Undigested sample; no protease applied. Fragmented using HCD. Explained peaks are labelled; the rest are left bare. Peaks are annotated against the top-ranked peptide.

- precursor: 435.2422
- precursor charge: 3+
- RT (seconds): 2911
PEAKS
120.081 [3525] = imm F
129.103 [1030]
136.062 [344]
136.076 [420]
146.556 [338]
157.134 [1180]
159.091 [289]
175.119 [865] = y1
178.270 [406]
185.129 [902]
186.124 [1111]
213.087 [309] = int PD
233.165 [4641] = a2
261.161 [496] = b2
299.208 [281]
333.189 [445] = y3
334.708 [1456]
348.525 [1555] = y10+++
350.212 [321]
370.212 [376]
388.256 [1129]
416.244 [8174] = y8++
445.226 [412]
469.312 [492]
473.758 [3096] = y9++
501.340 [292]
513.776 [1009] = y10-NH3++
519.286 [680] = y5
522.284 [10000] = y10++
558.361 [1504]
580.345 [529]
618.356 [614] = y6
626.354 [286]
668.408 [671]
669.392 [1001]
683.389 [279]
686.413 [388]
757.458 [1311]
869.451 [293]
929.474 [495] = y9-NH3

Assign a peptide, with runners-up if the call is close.
* FIPDGRVSVSAR, 0.99
Further peaks fit a co-eluting peptide: IAQGIGKLA/2 at m/z 435.77, with b2 185.129, b4 370.212, y4 388.256, y5 501.340, y6 558.361, b7 668.408, y8 757.458